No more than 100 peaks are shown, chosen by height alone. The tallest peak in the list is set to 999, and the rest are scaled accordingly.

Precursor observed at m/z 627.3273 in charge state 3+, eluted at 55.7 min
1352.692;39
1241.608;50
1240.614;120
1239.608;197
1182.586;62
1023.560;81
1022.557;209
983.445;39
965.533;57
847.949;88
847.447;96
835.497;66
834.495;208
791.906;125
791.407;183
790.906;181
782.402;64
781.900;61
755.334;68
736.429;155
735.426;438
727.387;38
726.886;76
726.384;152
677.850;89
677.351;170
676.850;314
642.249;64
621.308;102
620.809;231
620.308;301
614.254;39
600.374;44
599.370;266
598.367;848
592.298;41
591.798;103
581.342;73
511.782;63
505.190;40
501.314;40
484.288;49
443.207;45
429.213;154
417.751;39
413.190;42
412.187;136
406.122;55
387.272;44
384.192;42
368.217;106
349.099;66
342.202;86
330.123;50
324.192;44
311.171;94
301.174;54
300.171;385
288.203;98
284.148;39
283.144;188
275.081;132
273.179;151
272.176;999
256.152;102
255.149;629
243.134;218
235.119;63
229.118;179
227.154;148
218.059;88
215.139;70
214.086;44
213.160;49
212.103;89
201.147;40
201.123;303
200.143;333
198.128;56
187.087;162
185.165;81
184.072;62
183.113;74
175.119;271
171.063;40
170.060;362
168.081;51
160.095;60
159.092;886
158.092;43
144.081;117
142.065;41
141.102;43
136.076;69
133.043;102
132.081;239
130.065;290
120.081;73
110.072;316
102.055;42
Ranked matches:
1. WLEVLGC[Carbamidomethyl]GMVHPNVLR: 0.99
Calculated monoisotopic mass: 1878.9597 Da | Mass error: +0.2 ppm | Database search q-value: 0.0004 | Source protein: Phenylalanine--tRNA ligase alpha subunit (pheS, P67037) | Position in protein: 266-281 | Measured neutral mass: 1878.960 Da
Annotated peaks:
- y(1), 175.119
- y(2), 288.203
- y(3), 387.272
- y(4), 501.314
- y(5), 598.367
- y(6), 735.426
- y(6)++, 368.217
- y(7), 834.495
- y(7)++, 417.751
- y(8), 965.533
- y(9), 1022.557
- y(9)++, 511.782
- y(10), 1182.586
- y(10)++, 591.798
- y(11), 1239.608
- y(11)++, 620.308
- y(12), 1352.692
- y(12)++, 676.850
- y(13)++, 726.384
- y(14)++, 790.906
- y(15)++, 847.447
- b(2), 300.171
- b(3), 429.213
- y(1)-NH3, 158.092
- y(4)-NH3, 484.288
- y(5)-NH3, 581.342
- y(14)-H2O++, 781.900
- a(2), 272.176
- int(VL-CO), 185.165
- int(EV-CO), 201.123
- int(PN), 212.103
- int(VL), 213.160
- int(LE-CO), 215.139
- int(GC[Carbamidomethyl]), 218.059
- int(EV), 229.118
- int(HP), 235.119
- int(LE), 243.134
- int(GC[Carbamidomethyl]G), 275.081
- int(PNV), 311.171
- int(LEV-H2O), 324.192
- int(LEV), 342.202
- int(C[Carbamidomethyl]GM), 349.099
- int(GC[Carbamidomethyl]GM), 406.122
- immonium E, 102.055
- immonium H, 110.072
- immonium C(cam), 133.043
- immonium W, 159.092
- immonium W 13C, 160.095
- a(2) 13C, 273.179
- b(2) 13C, 301.174
- y(10)++ 13C, 592.298
- y(5) 13C, 599.370
- y(5) 13C2, 600.374
- y(11)++ 13C, 620.809
- y(11)++ 13C2, 621.308
- y(12)++ 13C, 677.351
- y(12)++ 13C2, 677.850
- y(13)++ 13C, 726.886
- y(13)++ 13C2, 727.387
- y(6) 13C, 736.429
- y(14)-H2O++ 13C, 782.402
- y(14)++ 13C, 791.407
- y(14)++ 13C2, 791.906
- y(7) 13C, 835.497
- y(15)++ 13C, 847.949
- y(9) 13C, 1023.560
- y(11) 13C, 1240.614
- y(11) 13C2, 1241.608

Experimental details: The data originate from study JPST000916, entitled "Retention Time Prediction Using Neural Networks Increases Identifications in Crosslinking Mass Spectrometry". Taxon: Escherichia coli. Sample details: strain: K-12 BW25113; material: cell lysate (soluble high molecular weight proteome); treatment: crosslinked with disuccinimidyl suberate; extract: SEC fractions pooled, SCX and hSAX fractionation; fraction: SCX 18, hSAX 10. Enzymatic digestion was performed using trypsin. Acquired on Q Exactive.